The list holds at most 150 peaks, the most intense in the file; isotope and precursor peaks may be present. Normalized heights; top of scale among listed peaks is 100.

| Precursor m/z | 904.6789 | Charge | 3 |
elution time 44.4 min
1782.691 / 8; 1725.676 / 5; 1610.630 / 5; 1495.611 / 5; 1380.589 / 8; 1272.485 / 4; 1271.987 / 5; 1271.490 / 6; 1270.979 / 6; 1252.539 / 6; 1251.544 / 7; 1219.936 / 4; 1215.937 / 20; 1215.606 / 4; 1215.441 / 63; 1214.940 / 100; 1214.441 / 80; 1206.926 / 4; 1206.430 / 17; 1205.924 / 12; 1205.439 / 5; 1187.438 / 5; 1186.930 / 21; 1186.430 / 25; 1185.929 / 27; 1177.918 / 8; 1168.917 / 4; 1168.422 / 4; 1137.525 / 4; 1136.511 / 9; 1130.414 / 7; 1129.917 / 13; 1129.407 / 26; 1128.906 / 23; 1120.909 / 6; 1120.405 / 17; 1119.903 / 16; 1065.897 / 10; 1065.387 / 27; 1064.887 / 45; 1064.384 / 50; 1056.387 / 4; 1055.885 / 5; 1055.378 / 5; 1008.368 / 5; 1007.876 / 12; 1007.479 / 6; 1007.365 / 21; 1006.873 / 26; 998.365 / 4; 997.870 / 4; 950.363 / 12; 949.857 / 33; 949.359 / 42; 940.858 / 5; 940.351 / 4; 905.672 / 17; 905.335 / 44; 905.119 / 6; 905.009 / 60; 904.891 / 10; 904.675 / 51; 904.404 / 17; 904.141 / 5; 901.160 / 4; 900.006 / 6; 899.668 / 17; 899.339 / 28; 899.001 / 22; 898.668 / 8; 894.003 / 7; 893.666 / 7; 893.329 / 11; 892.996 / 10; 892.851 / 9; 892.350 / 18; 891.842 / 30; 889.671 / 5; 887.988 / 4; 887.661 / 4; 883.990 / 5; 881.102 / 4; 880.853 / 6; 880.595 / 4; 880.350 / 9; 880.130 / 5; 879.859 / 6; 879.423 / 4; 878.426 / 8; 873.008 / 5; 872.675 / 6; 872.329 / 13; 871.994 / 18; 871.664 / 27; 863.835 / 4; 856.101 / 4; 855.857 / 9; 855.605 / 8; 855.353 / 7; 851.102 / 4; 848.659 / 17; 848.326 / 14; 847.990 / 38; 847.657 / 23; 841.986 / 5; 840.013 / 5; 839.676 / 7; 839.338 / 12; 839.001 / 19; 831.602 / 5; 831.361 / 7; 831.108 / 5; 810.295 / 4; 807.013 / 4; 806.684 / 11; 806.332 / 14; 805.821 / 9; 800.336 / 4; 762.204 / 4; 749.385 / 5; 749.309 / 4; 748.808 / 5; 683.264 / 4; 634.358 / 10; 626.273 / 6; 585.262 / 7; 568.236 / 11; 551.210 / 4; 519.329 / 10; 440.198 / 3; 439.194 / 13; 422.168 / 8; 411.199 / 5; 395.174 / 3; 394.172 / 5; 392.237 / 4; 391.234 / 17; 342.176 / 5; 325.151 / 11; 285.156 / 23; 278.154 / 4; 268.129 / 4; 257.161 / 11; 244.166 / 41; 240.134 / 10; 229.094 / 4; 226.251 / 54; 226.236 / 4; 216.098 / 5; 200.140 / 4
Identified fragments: y21++ isotope (1214.940), y21++ (1214.441), y21++ 2nd isotope (1215.441), parent+++ isotope (905.009), parent+++ (904.675), y18++ (1064.384), y18++ isotope (1064.887), parent+++ 2nd isotope (905.335), y16++ (949.359), y2 (244.166), y22+++ isotope (847.990), y16++ isotope (949.857), y15++ (891.842), parent-NH3+++ isotope (899.339), y20++ (1185.929), y18++ 2nd isotope (1065.387), y17++ (1006.873), y19++ isotope (1129.407), y20++ isotope (1186.430), y19++ (1128.906), y22+++ (847.657), b3 (285.156), parent-NH3+++ (899.001), y20++ 2nd isotope (1186.930), y17++ isotope (1007.365), y21++ 3rd isotope (1215.937), y15++ isotope (892.350), y19-H2O++ isotope (1120.405), y21-NH3++ isotope (1206.430), parent-NH3+++ 2nd isotope (899.668), y22+++ 3rd isotope (848.659), parent+++ 3rd isotope (905.672), y3 (391.234), y19-H2O++ (1119.903), y22+++ 2nd isotope (848.326), y19++ 2nd isotope (1129.917), b5-NH3 (439.194), y16++ 2nd isotope (950.363), y21-NH3++ (1205.924), y17++ 2nd isotope (1007.876), b6-NH3 (568.236), b4-NH3 (325.151), a3 (257.161), y18++ 3rd isotope (1065.897), y4 (519.329), y5 (634.358), y13++ (805.821), y15++ 2nd isotope (892.851), y9 (1136.511), y15 (1782.691), y7 (878.426), parent-H2O+++ (898.668), y11 (1380.589), b6 (585.262), y10 (1251.544), y19++ 3rd isotope (1130.414), parent-NH3+++ 3rd isotope (900.006), y22++ (1270.979), y19-H2O++ 2nd isotope (1120.909), y10++ (626.273), y10 isotope (1252.539), y22++ isotope (1271.490), y6 (749.385), y21-H2O++ (1205.439), y20++ 3rd isotope (1187.438), y22++ 2nd isotope (1271.987), y13 (1610.630), y18-H2O++ isotope (1055.885), y12 (1495.611), y16-H2O++ isotope (940.858), b4 (342.176), y14 (1725.676), y18-H2O++ (1055.378), y16-H2O++ (940.351), b3-NH3 (268.129), y18-H2O++ 2nd isotope (1056.387), b7-NH3 (683.264), y17-H2O++ isotope (998.365), y22++ 3rd isotope (1272.485), y7 isotope (879.423), y3 isotope (392.237), y17-H2O++ (997.870), y21-NH3++ 2nd isotope (1206.926), b5-NH3 isotope (440.198)
Assignment: GNIGNEDDDGDDDEDEEEDDKFPK (firm)
Modified residues: none
Monoisotopic mass: 2711.0114 Da
Share of listed intensity explained: 75%
Bonds covered: 20 of 23
Order not shown by the fragments: G1-N2, P23-K24

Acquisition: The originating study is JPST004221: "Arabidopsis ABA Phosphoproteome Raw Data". Organism of origin: Arabidopsis thaliana. Experimental condition: strain: Col-0; genotype: wild type; material: root; treatment: abscisic acid (ABA); dose: 50 µM; time: 0 min; extract: phosphopeptide enrichment (HAMMOC). Digested with trypsin. Acquisition details: instrument Q Exactive, fragmentation HCD.